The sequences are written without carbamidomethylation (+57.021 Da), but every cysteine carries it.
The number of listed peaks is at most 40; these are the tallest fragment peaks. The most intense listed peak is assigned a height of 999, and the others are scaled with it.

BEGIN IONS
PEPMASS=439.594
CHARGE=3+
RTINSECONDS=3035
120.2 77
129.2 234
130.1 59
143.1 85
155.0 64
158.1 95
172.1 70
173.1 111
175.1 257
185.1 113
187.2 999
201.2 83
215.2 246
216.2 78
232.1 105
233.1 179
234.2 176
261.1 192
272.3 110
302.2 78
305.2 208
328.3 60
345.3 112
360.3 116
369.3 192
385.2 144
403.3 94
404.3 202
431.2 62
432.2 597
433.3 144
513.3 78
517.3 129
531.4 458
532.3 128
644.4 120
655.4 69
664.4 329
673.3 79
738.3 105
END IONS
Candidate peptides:
  AAKPGFTLVSLGR	firm
Mods: none
Formula: C60H101N17O16
Protein's organism: Mycolicibacterium smegmatis
Observed mass: 1315.760 Da
Order taken from the database: K3-T7
Explained peaks: 175.1 = y1, 232.1 = y2, 345.3 = y3, 173.1 = y3++, 432.2 = y4, 531.4 = y5, 644.4 = y6, 143.1 = b2, 673.3 = b7, 158.1 = y1-NH3, 215.2 = y2-NH3, 513.3 = y5-H2O, 655.4 = b7-H2O, 120.2 = immonium F, 433.3 = y4 13C, 532.3 = y5 13C

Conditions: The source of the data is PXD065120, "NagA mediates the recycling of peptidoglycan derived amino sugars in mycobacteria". Source species: Mycolicibacterium smegmatis. Recorded for this sample: material: whole cells; medium: Middlebrook 7H9; time: mid-exponential phase (OD600 0.8); genotype: nagA deletion mutant. Proteolytic enzyme: trypsin. The mass spectrometer was Orbitrap Fusion. Low-resolution MS/MS; allow 0.5 m/z on fragment masses.